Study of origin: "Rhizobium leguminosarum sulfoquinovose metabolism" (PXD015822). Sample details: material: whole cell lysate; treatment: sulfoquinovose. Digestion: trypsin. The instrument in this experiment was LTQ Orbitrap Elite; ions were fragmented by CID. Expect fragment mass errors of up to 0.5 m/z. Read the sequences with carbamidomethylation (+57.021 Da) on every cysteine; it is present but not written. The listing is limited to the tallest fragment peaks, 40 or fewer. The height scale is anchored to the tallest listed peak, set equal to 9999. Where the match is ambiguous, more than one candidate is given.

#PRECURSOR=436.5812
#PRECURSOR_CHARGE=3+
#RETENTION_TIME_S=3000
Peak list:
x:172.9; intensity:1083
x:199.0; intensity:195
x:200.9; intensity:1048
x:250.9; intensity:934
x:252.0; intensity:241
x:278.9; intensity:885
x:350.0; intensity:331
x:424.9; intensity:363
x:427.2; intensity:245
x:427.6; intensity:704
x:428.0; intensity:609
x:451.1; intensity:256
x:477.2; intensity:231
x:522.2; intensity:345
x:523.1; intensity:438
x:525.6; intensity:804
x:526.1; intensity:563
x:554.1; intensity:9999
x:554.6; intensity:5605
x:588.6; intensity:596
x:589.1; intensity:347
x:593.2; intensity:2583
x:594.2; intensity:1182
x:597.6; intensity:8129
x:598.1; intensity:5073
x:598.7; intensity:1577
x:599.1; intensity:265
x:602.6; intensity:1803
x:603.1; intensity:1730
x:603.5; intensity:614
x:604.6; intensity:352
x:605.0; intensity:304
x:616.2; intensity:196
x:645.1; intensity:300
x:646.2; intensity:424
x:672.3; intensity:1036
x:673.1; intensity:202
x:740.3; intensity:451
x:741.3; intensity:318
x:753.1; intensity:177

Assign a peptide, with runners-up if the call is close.
LSGPSLHDLVAAK, probability 0.95

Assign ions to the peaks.
477.2 is y9^2; 525.6 is y10^2; 554.1 is y11^2; 597.6 is y12^2

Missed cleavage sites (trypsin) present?
No site was missed.

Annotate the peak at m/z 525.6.
The peak at m/z 525.6 comes from y10^2, that is, the last 10 residues (PSLHDLVAAK), charge 2+.

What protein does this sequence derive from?
Peptidase (A4A59_13685, A0A154ILI9, Rhizobium leguminosarum), residues 324 to 336; the same sequence is also encoded elsewhere (other genes: 22).

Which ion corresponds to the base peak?
Ion: y11^2. m/z: 554.1. Corresponds to the last 11 residues (GPSLHDLVAAK), charge 2+.